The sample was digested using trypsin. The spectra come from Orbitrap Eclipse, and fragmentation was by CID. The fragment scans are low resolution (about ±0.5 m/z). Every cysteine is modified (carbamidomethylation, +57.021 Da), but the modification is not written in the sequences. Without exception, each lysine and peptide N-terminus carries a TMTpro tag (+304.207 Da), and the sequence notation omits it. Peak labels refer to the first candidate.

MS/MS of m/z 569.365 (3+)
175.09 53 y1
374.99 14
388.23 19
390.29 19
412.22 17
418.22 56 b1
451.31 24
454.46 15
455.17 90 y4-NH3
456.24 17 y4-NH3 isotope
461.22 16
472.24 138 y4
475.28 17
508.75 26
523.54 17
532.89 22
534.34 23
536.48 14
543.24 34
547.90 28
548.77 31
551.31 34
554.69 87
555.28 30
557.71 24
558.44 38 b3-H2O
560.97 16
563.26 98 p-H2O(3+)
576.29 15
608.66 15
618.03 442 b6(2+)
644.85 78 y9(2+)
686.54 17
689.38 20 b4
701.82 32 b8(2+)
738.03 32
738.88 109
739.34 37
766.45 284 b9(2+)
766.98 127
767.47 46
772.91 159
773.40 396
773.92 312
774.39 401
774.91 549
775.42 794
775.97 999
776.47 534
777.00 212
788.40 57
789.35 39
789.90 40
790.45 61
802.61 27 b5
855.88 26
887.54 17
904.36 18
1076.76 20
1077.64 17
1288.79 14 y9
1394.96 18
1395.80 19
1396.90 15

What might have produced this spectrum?
LGTLLKPAER
Match confidence: almost certain, 99%

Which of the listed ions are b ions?
b1, b4, b5, b6, b8 and b9.

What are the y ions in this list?
y1, y4 and y9.

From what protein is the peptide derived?
Glutathione hydrolase proenzyme (KY5_6696, A0A291QJS0), residues 149 to 158.